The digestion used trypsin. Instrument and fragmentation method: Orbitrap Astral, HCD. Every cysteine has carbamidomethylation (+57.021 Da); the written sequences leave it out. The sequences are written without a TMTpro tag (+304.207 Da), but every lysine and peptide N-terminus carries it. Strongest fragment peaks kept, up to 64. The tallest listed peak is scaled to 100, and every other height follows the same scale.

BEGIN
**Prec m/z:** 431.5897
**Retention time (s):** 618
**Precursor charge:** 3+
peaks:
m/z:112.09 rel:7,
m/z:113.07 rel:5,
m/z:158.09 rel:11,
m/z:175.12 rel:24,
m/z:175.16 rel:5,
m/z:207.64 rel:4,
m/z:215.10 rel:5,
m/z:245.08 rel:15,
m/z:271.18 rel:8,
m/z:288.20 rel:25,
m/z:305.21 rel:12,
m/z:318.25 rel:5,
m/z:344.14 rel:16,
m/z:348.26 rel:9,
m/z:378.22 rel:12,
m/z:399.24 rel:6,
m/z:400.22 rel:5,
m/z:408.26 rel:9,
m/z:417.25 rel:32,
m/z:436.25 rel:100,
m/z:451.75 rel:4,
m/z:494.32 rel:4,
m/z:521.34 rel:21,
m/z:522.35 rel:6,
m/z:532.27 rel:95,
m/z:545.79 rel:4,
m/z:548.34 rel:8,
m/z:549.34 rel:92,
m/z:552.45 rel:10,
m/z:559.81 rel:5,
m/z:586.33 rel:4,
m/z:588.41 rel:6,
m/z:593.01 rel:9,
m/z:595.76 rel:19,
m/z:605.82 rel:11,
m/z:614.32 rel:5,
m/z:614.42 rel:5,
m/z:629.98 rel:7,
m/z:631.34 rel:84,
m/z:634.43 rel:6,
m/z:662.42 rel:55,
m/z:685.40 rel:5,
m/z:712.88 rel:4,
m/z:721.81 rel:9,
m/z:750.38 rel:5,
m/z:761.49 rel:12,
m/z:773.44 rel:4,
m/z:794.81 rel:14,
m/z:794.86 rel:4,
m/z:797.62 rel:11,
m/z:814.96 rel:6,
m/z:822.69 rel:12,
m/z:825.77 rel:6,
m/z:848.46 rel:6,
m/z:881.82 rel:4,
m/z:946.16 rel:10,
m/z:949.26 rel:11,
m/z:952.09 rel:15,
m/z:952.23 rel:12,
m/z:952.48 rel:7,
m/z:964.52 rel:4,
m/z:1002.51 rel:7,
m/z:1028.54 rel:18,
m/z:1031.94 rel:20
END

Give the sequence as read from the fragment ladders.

A neutral mass of 1291.747 Da follows from the precursor at m/z 431.5897 with charge 3+.

From a start of water plus a proton (19.018), the y ions read from the C-terminal end:
y1 175.12: +156.10 = R
y2 288.20: +113.08 = L/I
y3 417.25: +129.05 = E
y4 532.27: +115.02 = D
y5 631.34: +99.07 = V
From the last y ion to the whole peptide (MH+): 661.41 = a gap, left open

Stepping through the b ions from the N-terminus, beginning from a proton (1.007):
b1 436.25: +435.24 = M with the terminal +304.21
b2 549.34: +113.09 = L/I
b3 662.42: +113.08 = L/I
b4 761.49: +99.07 = V

Peptide match MLLVDELR; calc. mass 1291.749 Da. These steps cannot tell L from I.

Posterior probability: 99%
Peak annotations:
| m/z | ion |
|---|---|
| 112.09 | immonium R-NH3 |
| 158.09 | y1-NH3 |
| 175.12 | y1 |
| 215.10 | internal-VD |
| 245.08 | internal-DE |
| 271.18 | y2-NH3 |
| 288.20 | y2 |
| 305.21 | cleaved tag |
| 344.14 | internal-VDE |
| 399.24 | y3-H2O |
| 400.22 | y3-NH3 |
| 408.26 | a1 |
| 417.25 | y3 |
| 436.25 | b1 |
| 521.34 | a2 |
| 532.27 | y4 |
| 549.34 | b2 |
| 614.32 | y5-NH3 |
| 631.34 | y5 |
| 634.43 | a3 |
| 662.42 | b3 |
| 761.49 | b4 |